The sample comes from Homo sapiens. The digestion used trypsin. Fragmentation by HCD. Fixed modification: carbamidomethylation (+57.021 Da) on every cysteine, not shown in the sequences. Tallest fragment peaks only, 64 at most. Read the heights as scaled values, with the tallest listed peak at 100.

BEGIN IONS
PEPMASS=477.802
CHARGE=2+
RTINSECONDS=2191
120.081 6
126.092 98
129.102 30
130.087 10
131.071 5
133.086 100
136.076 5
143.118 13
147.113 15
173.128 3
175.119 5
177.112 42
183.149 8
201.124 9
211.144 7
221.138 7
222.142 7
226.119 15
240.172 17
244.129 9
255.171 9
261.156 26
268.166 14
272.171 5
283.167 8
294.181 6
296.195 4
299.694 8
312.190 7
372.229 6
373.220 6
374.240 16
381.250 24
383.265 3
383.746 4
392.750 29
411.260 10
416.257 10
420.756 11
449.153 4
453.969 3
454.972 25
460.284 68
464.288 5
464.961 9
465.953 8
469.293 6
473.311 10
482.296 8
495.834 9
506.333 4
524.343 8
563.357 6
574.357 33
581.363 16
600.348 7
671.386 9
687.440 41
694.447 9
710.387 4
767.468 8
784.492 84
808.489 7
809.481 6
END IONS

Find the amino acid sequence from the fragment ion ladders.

The precursor ion at m/z 477.802 carries charge 2+, so its neutral mass is 953.589 Da.

y fragments, read from the C-terminus, starting with one water and one proton (19.018):
y1 147.113: +128.095 = K
y2 261.156: +114.043 = N
y3 374.240: +113.084 = L/I
y4 473.311: +99.071 = V
y5 574.357: +101.046 = T
y6 687.440: +113.083 = L/I
y7 784.492: +97.052 = P
Last y ion to MH+: 170.10 = a gap, perhaps A + V, or G + L/I

The b series is read from the N-terminus and starts from a proton (1.007):
b(n) 268.166: +267.159 = unidentified residues
b(n) 381.250: +113.084 = L/I
b(n) 482.296: +101.046 = T
b(n) 581.363: +99.067 = V
b(n) 694.447: +113.084 = L/I
b(n) 808.489: +114.042 = N
Subtracting water and the last b ion from MH+: 128.10 = K

Partial sequence: [170.10 Da]PLTVLNK. I and L are not distinguished.

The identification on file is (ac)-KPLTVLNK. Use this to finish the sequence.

- (ac)-K: calculated 170.106, observed 170.10
Calculated mass 953.591 Da; observed 953.589 Da.

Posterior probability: 99%
Assignments:
- 129.10: y1-H2O
- 130.09: y1-NH3
- 143.12: a1
- 147.11: y1
- 173.13: TV-CO internal
- 183.15: PL-CO internal
- 201.12: TV internal
- 211.14: PL internal
- 240.17: a2
- 244.13: y2-NH3
- 261.16: y2
- 268.17: b2
- 294.18: PLT-H2O internal
- 312.19: PLT internal
- 374.24: y3
- 381.25: b3
- 383.75: y7-H2O++
- 392.75: y7++
- 411.26: PLTV internal
- 464.29: b4-H2O
- 469.29: parent-NH3++
- 473.31: y4
- 482.30: b4
- 524.34: PLTVL internal
- 563.36: b5-H2O
- 574.36: y5
- 581.36: b5
- 687.44: y6
- 694.45: b6
- 767.47: y7-NH3
- 784.49: y7
- 808.49: b7